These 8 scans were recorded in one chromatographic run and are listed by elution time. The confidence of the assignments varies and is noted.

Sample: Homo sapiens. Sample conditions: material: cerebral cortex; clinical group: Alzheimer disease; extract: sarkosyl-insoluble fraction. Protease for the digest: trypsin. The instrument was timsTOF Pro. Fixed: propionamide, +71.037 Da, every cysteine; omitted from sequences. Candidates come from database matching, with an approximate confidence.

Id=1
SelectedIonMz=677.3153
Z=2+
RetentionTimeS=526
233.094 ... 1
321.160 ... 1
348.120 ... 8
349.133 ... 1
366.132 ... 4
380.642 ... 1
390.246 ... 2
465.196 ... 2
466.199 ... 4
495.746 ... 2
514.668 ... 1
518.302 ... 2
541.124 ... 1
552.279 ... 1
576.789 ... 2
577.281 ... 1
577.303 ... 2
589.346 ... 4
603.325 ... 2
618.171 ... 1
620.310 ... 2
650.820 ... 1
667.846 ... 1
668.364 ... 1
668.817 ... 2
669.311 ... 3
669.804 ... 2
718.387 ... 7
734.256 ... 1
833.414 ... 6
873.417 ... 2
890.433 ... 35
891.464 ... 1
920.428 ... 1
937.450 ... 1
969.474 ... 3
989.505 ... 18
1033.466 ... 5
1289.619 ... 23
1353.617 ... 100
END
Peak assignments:
321.160: y2
603.325: b5
1033.466: b9
734.256: y6-17
1353.617: prec
Proposed sequence: RM[Oxidation]SVIEEGDCK [60%]
Precursor neutral mass: 1352.616 Da

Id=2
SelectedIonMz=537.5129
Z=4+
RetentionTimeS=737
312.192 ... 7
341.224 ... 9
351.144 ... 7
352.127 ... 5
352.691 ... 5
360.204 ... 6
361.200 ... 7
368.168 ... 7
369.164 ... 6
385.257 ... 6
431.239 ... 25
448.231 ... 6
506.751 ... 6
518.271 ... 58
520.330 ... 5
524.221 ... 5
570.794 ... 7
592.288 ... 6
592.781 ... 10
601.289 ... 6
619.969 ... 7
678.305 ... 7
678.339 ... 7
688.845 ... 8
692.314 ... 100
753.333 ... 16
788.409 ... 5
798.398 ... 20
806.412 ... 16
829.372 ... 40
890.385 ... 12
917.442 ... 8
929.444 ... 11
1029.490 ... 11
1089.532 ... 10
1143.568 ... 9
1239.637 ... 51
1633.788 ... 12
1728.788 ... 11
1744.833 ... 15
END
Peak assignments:
360.204: y4
431.239: y5
518.271: y6
692.314: y7
829.372: y8
1029.490: y10
1239.637: y12
688.845: y13^2
1744.833: y17-18
753.333: b7-18
890.385: b8-18
601.289: b11-18^2
312.192: internal-PIT
Proposed sequence: QQQQSGNHPITVHCSAGAGR [90%]
Explained intensity: 61% | Backbone bonds with an ion: 8 of 19 | Organism: Homo sapiens | Precursor neutral mass: 2146.022 Da

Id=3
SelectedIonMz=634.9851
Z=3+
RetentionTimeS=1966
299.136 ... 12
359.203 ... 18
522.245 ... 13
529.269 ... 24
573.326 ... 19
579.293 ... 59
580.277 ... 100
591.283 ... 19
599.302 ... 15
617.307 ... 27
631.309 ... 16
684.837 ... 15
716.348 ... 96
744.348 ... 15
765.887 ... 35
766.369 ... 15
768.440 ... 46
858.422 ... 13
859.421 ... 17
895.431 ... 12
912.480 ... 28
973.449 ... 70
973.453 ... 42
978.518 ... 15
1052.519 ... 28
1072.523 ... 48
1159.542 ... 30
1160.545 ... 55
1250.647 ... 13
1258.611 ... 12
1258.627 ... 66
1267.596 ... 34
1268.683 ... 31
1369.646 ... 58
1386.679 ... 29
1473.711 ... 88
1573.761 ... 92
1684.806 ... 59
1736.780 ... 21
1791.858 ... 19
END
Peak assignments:
359.203: y3
579.293: y5
716.348: y6
858.422: y8
973.449: y9
1072.523: y10
1159.542: y11
580.277: y11^2
1258.611: y12
1386.679: y13
1473.711: y14
895.431: y17^2
1369.646: y13-17
684.837: y13-18^2
1684.806: y16-18
912.480: b9-18
Proposed sequence: ISQTSQVSVDAAHGYSPR [99%]
Explained intensity: 52% | Backbone bonds with an ion: 11 of 17 | Organism: Homo sapiens | Precursor neutral mass: 1901.933 Da

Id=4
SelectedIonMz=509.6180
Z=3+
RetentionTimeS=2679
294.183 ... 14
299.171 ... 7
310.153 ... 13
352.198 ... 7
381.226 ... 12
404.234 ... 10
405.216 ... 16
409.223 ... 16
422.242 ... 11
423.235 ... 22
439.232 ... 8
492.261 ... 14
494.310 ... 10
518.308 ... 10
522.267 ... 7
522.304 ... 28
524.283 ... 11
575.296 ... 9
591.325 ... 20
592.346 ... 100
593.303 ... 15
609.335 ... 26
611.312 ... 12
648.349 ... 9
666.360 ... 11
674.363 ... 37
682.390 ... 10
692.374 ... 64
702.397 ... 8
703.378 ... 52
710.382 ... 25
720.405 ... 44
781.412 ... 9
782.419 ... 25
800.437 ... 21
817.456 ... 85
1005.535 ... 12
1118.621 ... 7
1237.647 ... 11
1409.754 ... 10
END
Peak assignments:
294.183: y2
422.242: y3
592.346: y5
720.405: y6
817.456: y7
1005.535: y9
1118.621: y10
409.223: b4
522.304: b5
609.335: b6
710.382: b7
405.216: y3-17
703.378: y6-17
800.437: y7-17
1409.754: y13-18
591.325: b6-18
692.374: b7-18
381.226: a4
494.310: a5
682.390: a7
299.171: internal-QGL
310.153: internal-ATH
352.198: internal-THL
423.235: internal-ATHL
439.232: internal-THLS
524.283: internal-PQGLQ
Proposed sequence: VATHLSTPQGLQFK [99%]
Explained intensity: 78% | Backbone bonds with an ion: 8 of 13 | Organism: Homo sapiens | Precursor neutral mass: 1525.832 Da

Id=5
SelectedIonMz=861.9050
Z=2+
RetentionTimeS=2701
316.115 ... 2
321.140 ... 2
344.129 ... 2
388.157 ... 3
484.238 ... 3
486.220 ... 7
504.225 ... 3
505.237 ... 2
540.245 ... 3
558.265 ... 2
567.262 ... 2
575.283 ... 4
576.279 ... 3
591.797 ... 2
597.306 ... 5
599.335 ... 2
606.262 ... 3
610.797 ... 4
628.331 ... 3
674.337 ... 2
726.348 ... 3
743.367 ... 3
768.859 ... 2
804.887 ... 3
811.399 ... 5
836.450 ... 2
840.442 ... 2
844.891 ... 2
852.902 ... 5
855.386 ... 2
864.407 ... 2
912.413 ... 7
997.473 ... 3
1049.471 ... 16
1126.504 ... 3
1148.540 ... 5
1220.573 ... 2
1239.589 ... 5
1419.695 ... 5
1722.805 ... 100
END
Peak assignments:
575.283: y5
674.337: y6
504.225: b5
1049.471: b10
1148.540: b11
558.265: y5-17
486.220: b5-18
852.902: prec-18^2
1722.805: prec
Proposed sequence: ISSDTADGKCVQEGNK [60%]
Precursor neutral mass: 1721.795 Da

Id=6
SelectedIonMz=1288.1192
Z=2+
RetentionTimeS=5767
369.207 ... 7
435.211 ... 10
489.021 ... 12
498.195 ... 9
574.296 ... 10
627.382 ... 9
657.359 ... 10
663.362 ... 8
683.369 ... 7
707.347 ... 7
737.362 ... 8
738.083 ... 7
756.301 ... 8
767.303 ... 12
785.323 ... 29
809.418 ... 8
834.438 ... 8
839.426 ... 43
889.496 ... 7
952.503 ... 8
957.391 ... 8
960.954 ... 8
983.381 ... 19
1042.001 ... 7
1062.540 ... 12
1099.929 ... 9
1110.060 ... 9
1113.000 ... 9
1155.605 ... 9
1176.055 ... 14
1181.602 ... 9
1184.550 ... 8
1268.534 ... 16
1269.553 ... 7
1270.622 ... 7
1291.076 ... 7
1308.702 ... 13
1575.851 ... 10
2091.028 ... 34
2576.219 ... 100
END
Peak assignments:
839.426: y7
952.503: y8
1176.055: y21^2
785.323: b7
1268.534: b12
1062.540: y9-18
767.303: b7-18
983.381: b9-18
Proposed sequence: [Gln->pyro-Glu]-QISCPDSSEPAVQVQLDFSTLTR [60%]
Precursor neutral mass: 2574.224 Da

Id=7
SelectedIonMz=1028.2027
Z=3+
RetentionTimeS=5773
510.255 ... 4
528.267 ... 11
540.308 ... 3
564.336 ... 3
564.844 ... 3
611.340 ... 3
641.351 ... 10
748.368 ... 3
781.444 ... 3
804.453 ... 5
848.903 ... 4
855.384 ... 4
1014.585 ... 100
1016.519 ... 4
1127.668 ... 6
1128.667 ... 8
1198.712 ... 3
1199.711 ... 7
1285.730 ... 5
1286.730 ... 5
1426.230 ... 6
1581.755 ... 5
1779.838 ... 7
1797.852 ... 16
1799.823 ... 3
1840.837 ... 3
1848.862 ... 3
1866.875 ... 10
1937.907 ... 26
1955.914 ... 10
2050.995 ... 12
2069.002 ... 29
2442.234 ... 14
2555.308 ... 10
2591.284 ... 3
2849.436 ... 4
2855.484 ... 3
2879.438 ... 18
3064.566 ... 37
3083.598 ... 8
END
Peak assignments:
804.453: y8
1014.585: y10
1127.668: y11
564.336: y11^2
1198.712: y12
1285.730: y13
2442.234: y23
2555.308: y24
528.267: b5
641.351: b6
748.368: b13^2
848.903: b15^2
1797.852: b16
1955.914: b18
2069.002: b19
2849.436: b27
510.255: b5-18
1779.838: b16-18
1866.875: b17-18
1937.907: b18-18
2050.995: b19-18
2591.284: b24-17
611.340: internal-PISEIA
1128.667: y11 M+1
1286.730: y13 M+1
Proposed sequence: EVEAVIPDHCIFASNTSALPISEIAAVSK [90%]
Explained intensity: 74% | Backbone bonds with an ion: 10 of 28 | Organism: Homo sapiens | Precursor neutral mass: 3081.586 Da

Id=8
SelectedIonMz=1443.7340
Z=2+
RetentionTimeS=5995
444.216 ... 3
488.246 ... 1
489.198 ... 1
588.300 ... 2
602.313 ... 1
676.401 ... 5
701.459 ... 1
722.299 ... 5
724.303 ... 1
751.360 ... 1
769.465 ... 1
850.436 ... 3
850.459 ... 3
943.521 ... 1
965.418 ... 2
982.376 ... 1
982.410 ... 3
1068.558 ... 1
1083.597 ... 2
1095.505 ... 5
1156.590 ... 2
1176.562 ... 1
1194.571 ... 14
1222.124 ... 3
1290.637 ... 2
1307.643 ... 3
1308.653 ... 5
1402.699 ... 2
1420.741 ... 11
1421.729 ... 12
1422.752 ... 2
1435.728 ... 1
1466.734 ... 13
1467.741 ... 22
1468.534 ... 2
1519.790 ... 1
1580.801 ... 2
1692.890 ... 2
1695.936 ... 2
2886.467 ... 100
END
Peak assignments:
676.401: y6
850.459: y7
1466.734: y13
1692.890: y15
1222.124: y21^2
444.216: b4
722.299: b6
982.410: b8
1095.505: b9
1194.571: b10
1307.643: b11
1420.741: b12
1176.562: b10-18
1290.637: b11-17
1402.699: b12-18
2886.467: prec
1467.741: y13 M+1
Proposed sequence: NEVTYDPYLVLIPDVAAYCPAYVVK [90%]
Explained intensity: 79% | Backbone bonds with an ion: 9 of 24 | Organism: Homo sapiens | Precursor neutral mass: 2885.453 Da